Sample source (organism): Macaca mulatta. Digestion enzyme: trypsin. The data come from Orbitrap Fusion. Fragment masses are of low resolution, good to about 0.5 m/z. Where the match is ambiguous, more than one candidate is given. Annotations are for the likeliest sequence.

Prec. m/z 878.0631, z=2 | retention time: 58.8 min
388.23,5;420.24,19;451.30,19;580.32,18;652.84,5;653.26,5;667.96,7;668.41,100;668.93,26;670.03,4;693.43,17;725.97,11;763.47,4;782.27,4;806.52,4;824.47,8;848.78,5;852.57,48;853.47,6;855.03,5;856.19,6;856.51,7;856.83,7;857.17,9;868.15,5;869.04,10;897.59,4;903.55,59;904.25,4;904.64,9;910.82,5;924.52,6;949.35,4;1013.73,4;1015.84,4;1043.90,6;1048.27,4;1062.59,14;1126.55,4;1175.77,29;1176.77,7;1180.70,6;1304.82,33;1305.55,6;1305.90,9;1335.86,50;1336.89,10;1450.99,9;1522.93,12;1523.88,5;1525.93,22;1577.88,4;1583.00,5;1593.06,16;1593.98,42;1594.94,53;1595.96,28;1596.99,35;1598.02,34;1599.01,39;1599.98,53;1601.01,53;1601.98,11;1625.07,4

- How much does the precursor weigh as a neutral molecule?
  1754.112 Da = 2 × (m/z − 1.00728).

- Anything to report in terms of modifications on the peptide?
  Yes. On the peptide: a TMTpro tag on the N-terminus, a TMTpro tag on K2 and a TMTpro tag on K7.

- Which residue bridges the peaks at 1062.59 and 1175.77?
  The step is 113.18; leucine or isoleucine (L/I) has residue mass 113.08 and matches it.

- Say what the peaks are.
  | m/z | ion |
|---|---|
| 451.30 | y1 |
| 580.32 | y2 |
| 693.43 | y3 |
| 806.52 | y4 |
| 903.55 | y5 |
| 1335.86 | y6 |
| 668.41 | y6 2+ |
| 420.24 | b1 |
| 852.57 | b2 |
| 1062.59 | b4 |
| 1175.77 | b5 |
| 1304.82 | b6 |
| 652.84 | b6 2+ |
| 824.47 | a2 |
| 869.04 | p-H2O 2+ |
| 853.47 | b2 M+1 |
| 1176.77 | b5 M+1 |
| 1336.89 | y6 M+1 |

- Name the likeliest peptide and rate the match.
  (tmtpro)-DK(tmtpro)PLLEK(tmtpro)
Probability correct: 99%